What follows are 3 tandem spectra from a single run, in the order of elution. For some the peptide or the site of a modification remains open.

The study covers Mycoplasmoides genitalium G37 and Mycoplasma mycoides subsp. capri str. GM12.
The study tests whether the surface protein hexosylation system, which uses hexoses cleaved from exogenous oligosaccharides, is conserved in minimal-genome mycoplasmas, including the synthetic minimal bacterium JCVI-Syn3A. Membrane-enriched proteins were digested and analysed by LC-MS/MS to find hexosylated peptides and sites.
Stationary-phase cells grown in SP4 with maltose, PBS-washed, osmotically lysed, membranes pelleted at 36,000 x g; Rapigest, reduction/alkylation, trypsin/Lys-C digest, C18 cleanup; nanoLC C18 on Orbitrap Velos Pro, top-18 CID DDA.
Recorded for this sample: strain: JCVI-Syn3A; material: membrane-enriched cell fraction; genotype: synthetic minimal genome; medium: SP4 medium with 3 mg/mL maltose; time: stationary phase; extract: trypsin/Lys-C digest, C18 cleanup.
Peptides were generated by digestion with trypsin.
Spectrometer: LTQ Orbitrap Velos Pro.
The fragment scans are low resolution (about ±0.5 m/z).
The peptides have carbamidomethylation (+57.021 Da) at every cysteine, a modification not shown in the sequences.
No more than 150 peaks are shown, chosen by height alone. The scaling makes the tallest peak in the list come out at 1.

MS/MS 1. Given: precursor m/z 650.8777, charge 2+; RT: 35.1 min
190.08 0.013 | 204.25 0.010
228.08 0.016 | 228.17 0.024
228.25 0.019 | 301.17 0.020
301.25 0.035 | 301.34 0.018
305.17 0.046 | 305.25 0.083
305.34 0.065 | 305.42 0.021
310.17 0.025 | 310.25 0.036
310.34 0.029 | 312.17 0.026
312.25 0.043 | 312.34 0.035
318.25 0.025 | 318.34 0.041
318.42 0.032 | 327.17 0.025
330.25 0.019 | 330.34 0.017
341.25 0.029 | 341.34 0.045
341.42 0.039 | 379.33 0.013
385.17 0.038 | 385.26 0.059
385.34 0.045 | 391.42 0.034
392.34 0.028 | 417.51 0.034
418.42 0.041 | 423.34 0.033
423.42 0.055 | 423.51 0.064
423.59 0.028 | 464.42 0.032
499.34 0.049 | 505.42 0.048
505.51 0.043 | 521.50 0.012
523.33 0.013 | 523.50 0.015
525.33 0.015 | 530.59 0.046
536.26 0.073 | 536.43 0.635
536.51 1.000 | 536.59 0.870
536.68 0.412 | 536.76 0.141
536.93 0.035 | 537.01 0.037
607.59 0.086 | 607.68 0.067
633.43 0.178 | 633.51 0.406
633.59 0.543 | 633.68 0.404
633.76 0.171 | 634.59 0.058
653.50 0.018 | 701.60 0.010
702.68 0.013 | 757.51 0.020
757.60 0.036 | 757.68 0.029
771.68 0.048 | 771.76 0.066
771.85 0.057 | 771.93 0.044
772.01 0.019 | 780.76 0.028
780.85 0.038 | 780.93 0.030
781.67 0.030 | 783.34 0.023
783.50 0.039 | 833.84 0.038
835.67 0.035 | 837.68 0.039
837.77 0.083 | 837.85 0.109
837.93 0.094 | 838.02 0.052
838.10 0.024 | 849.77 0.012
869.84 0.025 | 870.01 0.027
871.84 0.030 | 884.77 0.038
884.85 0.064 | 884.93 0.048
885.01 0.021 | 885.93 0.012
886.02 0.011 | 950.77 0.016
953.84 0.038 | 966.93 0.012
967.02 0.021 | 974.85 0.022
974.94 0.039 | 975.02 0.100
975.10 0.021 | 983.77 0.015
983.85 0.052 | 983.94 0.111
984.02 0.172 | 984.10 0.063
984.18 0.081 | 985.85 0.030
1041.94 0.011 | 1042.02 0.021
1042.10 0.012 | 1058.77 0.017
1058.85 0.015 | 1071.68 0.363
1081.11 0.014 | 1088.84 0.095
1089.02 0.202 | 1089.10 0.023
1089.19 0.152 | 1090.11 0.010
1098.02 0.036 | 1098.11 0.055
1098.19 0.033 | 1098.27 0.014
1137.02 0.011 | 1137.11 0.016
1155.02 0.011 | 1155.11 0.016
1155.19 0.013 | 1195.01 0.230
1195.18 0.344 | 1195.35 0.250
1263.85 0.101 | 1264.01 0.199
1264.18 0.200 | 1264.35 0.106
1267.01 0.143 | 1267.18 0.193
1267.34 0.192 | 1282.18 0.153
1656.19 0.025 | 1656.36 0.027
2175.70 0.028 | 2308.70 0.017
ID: LVNHGHILVNGK [low]
Peak labels: [(318.34, "y3"), (417.51, "y4"), (530.59, "y5"), (780.85, "y7"), (837.85, "y8"), (975.02, "y9"), (1089.02, "y10"), (464.42, "b4"), (771.76, "b7"), (884.85, "b8"), (984.02, "b9"), (1098.11, "b10"), (1155.02, "b11")]

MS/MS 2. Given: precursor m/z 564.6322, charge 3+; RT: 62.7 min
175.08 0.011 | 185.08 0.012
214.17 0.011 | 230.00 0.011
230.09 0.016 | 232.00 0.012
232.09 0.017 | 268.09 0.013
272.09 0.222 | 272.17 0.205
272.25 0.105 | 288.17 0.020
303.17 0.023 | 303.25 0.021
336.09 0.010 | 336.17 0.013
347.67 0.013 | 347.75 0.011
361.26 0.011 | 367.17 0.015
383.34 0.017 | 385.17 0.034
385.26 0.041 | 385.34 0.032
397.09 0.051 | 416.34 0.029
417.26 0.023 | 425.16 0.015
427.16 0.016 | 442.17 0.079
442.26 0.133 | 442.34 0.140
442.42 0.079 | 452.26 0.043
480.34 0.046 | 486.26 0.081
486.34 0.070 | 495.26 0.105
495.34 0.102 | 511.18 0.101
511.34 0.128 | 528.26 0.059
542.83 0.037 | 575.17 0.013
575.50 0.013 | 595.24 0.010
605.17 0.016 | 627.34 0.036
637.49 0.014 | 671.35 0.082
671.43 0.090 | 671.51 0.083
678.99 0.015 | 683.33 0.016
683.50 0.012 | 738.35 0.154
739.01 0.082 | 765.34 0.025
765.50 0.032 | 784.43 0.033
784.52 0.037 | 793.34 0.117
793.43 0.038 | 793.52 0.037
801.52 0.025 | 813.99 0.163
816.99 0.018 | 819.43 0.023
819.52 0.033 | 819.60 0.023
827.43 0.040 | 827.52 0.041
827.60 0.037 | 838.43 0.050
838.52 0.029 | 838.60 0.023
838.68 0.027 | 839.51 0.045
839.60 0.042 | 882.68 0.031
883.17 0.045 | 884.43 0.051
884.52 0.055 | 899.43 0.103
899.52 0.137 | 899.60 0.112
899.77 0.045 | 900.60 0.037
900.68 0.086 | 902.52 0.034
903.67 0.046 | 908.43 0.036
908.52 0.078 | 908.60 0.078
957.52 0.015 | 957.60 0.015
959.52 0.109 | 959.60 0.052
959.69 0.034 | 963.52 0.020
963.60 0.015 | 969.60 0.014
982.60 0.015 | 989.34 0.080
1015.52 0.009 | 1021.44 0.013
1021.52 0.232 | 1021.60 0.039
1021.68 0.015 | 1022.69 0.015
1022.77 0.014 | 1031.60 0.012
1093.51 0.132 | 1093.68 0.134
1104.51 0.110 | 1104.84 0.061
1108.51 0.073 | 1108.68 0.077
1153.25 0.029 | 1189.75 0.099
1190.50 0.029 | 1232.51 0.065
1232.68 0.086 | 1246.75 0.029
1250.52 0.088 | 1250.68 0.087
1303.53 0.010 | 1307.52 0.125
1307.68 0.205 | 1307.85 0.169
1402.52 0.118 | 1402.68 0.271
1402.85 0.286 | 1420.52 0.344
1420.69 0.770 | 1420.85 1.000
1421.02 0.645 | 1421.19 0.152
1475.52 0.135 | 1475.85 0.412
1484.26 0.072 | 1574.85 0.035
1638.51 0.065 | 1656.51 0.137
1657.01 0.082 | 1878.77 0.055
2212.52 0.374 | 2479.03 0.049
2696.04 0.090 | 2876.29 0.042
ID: HTGGVAGNVDITQGLPR [high]
Formula: C71H118N24O24 | Error: -0.2 ppm | Explained intensity: 26%
Peak labels: [(272.09, "y2"), (385.26, "y3"), (442.34, "y4"), (671.43, "y6"), (784.52, "y7"), (899.52, "y8"), (452.26, "b5"), (793.34, "b9"), (397.09, "b9^2+"), (908.60, "b10"), (1021.52, "b11"), (511.34, "b11^2+"), (1250.52, "b13"), (1307.68, "b14"), (1420.85, "b15"), (1104.51, "b12-18"), (1232.68, "b13-18"), (1402.85, "b15-18"), (495.26, "a6")]

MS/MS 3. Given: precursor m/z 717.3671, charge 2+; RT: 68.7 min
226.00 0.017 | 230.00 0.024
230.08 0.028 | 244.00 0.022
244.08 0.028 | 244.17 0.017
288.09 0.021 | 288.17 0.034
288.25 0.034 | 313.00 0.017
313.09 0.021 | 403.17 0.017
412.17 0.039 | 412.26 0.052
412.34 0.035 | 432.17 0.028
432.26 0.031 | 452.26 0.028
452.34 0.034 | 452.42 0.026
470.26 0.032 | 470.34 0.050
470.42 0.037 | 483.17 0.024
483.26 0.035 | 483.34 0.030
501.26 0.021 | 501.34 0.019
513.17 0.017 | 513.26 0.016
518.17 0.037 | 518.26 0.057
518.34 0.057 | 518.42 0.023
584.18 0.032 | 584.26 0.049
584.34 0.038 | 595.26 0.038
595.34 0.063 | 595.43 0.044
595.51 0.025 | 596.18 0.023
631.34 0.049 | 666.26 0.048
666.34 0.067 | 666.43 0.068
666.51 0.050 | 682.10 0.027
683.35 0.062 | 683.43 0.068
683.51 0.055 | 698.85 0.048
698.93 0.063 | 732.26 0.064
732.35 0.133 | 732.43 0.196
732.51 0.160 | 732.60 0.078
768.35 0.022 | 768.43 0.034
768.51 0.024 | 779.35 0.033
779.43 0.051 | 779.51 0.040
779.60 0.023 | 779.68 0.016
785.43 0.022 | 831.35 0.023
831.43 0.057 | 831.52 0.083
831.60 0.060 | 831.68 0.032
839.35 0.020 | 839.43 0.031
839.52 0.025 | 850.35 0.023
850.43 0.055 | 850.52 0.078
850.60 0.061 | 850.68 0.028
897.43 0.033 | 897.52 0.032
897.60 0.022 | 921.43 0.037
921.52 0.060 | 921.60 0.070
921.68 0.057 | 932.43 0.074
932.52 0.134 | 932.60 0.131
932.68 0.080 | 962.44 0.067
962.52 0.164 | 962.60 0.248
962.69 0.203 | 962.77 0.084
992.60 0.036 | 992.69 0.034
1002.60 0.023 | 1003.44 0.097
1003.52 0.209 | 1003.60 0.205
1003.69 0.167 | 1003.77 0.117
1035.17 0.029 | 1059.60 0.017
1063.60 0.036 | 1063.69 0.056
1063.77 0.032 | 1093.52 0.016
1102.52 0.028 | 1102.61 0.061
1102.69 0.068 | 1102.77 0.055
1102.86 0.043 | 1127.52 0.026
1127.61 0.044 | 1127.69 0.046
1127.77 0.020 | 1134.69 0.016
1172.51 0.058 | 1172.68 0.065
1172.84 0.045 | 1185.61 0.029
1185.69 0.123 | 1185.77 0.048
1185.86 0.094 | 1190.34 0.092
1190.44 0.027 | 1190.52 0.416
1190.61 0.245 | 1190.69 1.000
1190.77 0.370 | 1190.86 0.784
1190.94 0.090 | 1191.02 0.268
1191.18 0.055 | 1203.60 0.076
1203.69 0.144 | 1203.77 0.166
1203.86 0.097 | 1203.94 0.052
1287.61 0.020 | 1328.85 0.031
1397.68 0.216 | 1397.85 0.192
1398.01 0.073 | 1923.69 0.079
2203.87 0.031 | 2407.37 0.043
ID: NEPTAAALAYGLDK [moderate]; alternatively NEPTAAALAYGIDK [very low]
Leucine and isoleucine cannot be told apart here.
Peak labels for the first candidate: [(432.26, "y4"), (595.34, "y5"), (666.43, "y6"), (779.43, "y7"), (850.52, "y8"), (921.60, "y9"), (992.60, "y10"), (1190.69, "y12"), (513.26, "b5"), (584.26, "b6"), (768.43, "b8"), (839.43, "b9"), (1002.60, "b10"), (1059.60, "b11"), (1287.61, "b13"), (313.09, "a3")]